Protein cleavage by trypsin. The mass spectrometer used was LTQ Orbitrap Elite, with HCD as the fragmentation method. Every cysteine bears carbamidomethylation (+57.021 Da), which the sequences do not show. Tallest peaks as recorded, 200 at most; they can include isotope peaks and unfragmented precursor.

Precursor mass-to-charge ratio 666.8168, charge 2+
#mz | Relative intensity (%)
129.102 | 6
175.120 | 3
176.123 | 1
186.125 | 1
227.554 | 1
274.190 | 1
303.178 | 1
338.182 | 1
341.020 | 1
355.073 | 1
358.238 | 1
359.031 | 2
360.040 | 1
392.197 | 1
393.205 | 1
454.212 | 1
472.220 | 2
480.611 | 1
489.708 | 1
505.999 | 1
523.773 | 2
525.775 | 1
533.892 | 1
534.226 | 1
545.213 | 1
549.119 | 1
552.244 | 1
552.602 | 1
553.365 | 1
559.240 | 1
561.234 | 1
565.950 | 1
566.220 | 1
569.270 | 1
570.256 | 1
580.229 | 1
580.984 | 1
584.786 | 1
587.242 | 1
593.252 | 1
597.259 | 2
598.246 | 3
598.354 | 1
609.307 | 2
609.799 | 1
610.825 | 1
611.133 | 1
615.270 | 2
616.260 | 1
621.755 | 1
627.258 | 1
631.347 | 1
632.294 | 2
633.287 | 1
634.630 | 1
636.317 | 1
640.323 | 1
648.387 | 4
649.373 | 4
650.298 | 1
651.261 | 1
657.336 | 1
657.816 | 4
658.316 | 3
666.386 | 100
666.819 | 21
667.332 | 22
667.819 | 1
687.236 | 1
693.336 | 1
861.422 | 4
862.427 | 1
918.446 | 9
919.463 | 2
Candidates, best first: {"DGGGKGPAGGFEQR": "high"}
PTMs: none
Mass error: -2.1 ppm
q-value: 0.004
Residues the ladder does not order: G10-E12
Peak labels:
175.120  y1
176.123  y1 isotope
303.178  y2
454.212  b6-H2O
472.220  b6
523.773  y10^2+
552.244  b7-NH3
569.270  b7
609.307  y13^2+
636.317  y5
657.816  precursor-H2O^2+
658.316  precursor-H2O^2+ isotope
666.819  precursor^2+
693.336  y6
861.422  y8
862.427  y8 isotope
918.446  y9